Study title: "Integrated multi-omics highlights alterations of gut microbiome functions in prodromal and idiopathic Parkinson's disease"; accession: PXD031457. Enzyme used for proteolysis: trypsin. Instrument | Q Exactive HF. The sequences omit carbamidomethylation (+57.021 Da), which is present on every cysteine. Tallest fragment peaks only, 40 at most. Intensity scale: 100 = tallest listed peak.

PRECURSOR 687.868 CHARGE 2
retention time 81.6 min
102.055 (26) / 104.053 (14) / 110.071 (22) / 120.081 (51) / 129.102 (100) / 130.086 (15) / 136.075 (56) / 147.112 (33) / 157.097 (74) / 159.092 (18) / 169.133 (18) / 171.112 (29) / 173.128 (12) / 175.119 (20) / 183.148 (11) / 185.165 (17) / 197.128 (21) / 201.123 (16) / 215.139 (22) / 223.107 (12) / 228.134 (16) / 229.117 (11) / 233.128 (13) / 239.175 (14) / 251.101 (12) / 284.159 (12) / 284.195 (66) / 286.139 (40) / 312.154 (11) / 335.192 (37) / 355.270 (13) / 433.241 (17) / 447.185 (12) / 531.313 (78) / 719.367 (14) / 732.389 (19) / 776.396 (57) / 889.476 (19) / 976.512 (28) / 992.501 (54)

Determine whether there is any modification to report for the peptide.
No, none to report.

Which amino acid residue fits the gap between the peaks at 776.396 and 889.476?
The spacing of 113.080 matches leucine or isoleucine (L/I), whose residue mass is 113.084.

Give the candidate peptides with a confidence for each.
GVELSLGGMPVSTK 99%

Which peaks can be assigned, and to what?
102.055 (E immonium), 104.053 (M immonium), 129.102 (a2), 130.086 (y1-NH3), 147.112 (y1), 157.097 (b2), 169.133 (int PV-CO), 171.112 (int LG), 173.128 (int LS-CO), 197.128 (int PV), 201.123 (int LS), 228.134 (int LGG), 229.117 (int VE), 284.159 (int PVS), 286.139 (b3), 335.192 (y3), 531.313 (y5), 719.367 (y7), 776.396 (y8), 889.476 (y9), 976.512 (y10)